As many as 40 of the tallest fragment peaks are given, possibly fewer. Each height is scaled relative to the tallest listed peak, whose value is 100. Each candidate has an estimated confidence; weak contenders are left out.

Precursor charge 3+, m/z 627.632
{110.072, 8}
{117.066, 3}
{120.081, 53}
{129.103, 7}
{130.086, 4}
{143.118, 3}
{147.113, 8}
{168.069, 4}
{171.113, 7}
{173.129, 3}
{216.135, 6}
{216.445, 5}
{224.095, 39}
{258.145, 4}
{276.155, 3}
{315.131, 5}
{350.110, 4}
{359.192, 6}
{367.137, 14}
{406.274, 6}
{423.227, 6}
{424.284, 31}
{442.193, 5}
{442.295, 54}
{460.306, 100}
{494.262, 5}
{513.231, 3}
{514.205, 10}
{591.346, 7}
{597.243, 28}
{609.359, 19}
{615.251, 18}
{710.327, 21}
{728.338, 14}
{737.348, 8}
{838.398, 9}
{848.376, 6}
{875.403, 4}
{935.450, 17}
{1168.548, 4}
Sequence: [Carbamidomethyl]-DGHFTLFAPTNEAFEK - more likely than not, 65%; alternatively DGH[Carbamidomethyl]FTLFAPTNEAFEK - less likely, 10%
Fragment ions (top candidate):
147.113: y1 +K
276.155: y2 +E
423.227: y3 +F
494.262: y4 +A
737.348: y6 +NE
838.398: y7 +T
935.450: y8 +P
367.137: b3 +[Carbamidomethyl]-DGH
514.205: b4 +F
615.251: b5 +T
728.338: b6 +L
875.403: b7 +F
129.103: y1-H2O
130.086: y1-NH3
258.145: y2-H2O
597.243: b5-H2O
710.327: b6-H2O
315.131: int NEA
442.193: int PTNE
513.231: int PTNEA
110.072: immonium H
120.081: immonium F

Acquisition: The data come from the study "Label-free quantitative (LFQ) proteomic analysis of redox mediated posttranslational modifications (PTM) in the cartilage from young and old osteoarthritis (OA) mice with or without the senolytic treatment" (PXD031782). The analysed material came from Mus musculus. Recorded for this sample: strain: C57BL/6; material: knee joint cartilage; health: osteoarthritis (anterior cruciate ligament transection). For digestion, trypsin was used. The mass spectrometer used for acquisition was Q Exactive HF.